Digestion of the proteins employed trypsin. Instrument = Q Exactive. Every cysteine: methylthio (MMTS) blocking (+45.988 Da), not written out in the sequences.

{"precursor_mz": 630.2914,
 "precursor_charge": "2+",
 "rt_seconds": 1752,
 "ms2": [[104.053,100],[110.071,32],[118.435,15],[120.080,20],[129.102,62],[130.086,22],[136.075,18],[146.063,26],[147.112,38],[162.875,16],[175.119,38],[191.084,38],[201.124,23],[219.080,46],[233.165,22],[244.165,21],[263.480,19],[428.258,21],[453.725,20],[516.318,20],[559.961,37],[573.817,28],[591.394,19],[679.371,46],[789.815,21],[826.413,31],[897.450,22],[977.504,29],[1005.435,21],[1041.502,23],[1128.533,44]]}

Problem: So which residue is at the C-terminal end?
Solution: Arginine, i.e. R.

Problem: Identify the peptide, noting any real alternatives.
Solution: MSGSAM[Oxidation]YELVR (99%)

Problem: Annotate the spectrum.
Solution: 104.053 (imm. M), 219.080 (b2+), 679.371 (y5+), 1128.533 (y10+), 191.084 (a2+), 175.119 (y1+), 826.413 (y6+), 977.504 (y9-CH4SO+), 1041.502 (y9+), 897.450 (y7+), 516.318 (y4+), 136.075 (imm. Y)

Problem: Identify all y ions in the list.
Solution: y1, y4, y5, y6, y7, y9 and y10.